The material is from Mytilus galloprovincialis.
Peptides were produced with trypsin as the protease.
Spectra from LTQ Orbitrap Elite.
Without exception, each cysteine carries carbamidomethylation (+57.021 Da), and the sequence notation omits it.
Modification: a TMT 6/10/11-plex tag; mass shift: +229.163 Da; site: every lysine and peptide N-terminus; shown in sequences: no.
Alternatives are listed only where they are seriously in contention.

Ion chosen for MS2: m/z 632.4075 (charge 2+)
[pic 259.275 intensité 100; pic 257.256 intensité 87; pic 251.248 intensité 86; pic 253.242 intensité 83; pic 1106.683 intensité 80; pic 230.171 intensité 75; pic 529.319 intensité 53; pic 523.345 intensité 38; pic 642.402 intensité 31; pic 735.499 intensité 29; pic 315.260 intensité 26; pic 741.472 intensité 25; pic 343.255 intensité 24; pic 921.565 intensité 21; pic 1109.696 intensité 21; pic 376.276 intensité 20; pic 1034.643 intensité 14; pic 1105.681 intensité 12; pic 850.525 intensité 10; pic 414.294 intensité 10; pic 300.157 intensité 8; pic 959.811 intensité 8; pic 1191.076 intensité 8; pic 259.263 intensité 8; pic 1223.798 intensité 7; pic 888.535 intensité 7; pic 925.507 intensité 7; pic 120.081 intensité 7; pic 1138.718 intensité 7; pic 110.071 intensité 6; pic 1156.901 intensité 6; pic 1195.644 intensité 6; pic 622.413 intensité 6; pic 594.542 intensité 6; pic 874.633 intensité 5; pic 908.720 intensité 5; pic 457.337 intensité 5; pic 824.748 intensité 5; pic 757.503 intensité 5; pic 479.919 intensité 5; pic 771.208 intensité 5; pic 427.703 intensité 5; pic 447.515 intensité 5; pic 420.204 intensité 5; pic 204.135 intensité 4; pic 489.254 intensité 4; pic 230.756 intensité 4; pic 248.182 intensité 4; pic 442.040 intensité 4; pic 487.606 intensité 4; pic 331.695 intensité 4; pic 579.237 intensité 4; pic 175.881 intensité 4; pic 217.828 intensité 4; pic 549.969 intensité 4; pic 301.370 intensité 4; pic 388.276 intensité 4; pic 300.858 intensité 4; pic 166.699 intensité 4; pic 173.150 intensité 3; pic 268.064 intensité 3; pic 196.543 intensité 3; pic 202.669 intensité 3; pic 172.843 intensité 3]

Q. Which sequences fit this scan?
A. IADIVFK, 99%

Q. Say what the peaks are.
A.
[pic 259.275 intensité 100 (unknown); pic 257.256 intensité 87 (unknown); pic 251.248 intensité 86 (unknown); pic 253.242 intensité 83 (unknown); pic 1106.683 intensité 80 (unknown); pic 230.171 intensité 75 (tag ion); pic 529.319 intensité 53 (b3); pic 523.345 intensité 38 (y2); pic 642.402 intensité 31 (b4); pic 735.499 intensité 29 (y4); pic 315.260 intensité 26 (a1); pic 741.472 intensité 25 (b5); pic 343.255 intensité 24 (b1); pic 921.565 intensité 21 (y6); pic 1109.696 intensité 21 (unknown); pic 376.276 intensité 20 (y1); pic 1034.643 intensité 14 (unknown); pic 1105.681 intensité 12 (unknown); pic 850.525 intensité 10 (y5); pic 414.294 intensité 10 (b2); pic 300.157 intensité 8 (int ADI); pic 959.811 intensité 8 (unknown); pic 1191.076 intensité 8 (unknown); pic 259.263 intensité 8 (unknown); pic 1223.798 intensité 7 (unknown); pic 888.535 intensité 7 (b6); pic 925.507 intensité 7 (unknown); pic 120.081 intensité 7 (imm F); pic 1138.718 intensité 7 (unknown); pic 110.071 intensité 6 (unknown); pic 1156.901 intensité 6 (unknown); pic 1195.644 intensité 6 (unknown); pic 622.413 intensité 6 (y3); pic 594.542 intensité 6 (unknown); pic 874.633 intensité 5 (unknown); pic 908.720 intensité 5 (unknown); pic 457.337 intensité 5 (unknown); pic 824.748 intensité 5 (unknown); pic 757.503 intensité 5 (unknown); pic 479.919 intensité 5 (unknown); pic 771.208 intensité 5 (unknown); pic 427.703 intensité 5 (unknown); pic 447.515 intensité 5 (unknown); pic 420.204 intensité 5 (unknown); pic 204.135 intensité 4 (unknown); pic 489.254 intensité 4 (unknown); pic 230.756 intensité 4 (unknown); pic 248.182 intensité 4 (unknown); pic 442.040 intensité 4 (unknown); pic 487.606 intensité 4 (unknown); pic 331.695 intensité 4 (unknown); pic 579.237 intensité 4 (unknown); pic 175.881 intensité 4 (unknown); pic 217.828 intensité 4 (unknown); pic 549.969 intensité 4 (unknown); pic 301.370 intensité 4 (unknown); pic 388.276 intensité 4 (unknown); pic 300.858 intensité 4 (unknown); pic 166.699 intensité 4 (unknown); pic 173.150 intensité 3 (unknown); pic 268.064 intensité 3 (unknown); pic 196.543 intensité 3 (unknown); pic 202.669 intensité 3 (unknown); pic 172.843 intensité 3 (unknown)]